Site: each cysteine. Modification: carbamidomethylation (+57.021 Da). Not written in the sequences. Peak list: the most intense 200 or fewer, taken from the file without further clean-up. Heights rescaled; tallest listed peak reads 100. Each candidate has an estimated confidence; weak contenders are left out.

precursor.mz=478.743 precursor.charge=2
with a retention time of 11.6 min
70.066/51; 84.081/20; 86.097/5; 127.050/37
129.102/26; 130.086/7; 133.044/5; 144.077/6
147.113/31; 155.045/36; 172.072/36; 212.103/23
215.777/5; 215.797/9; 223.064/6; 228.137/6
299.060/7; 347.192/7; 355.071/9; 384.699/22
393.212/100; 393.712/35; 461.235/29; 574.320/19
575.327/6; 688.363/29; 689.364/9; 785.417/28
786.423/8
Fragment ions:
* 147.11 = y1 +K
* 347.19 = y3 +AE
* 461.24 = y4 +N
* 574.32 = y5 +L
* 688.36 = y6 +N
* 785.42 = y7 +P
* 393.21 = y7 2+
* 172.07 = b2 +GN
* 129.10 = y1-H2O
* 130.09 = y1-NH3
* 384.70 = y7-NH3 2+
* 155.05 = b2-NH3
* 144.08 = a2
* 212.10 = internal NP
* 228.14 = internal NL
* 70.07 = imm(P)
* 84.08 = imm(K-NH3)
* 86.10 = imm(L/I)
* 393.71 = y7 2+ isotope
* 575.33 = y5 isotope
* 689.36 = y6 isotope
* 786.42 = y7 isotope
Peptide: GNPNLNAEK (99%)
Modifications: none
Molecular formula: C39H65N13O15
Calculated mass: 955.4723 Da
Share of listed intensity explained: 87%
Bonds covered: 6 of 8

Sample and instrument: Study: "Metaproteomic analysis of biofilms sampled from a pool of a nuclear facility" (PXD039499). Recorded for this sample: organism: biofilm bacterial community (Sphingomonas, Caulobacter, Acidovorax); material: biofilm scraped from pool wall; setting: storage pool for radioactive materials in a nuclear facility. Digestion was done with trypsin. Tandem mass spectra were obtained on Q Exactive HF.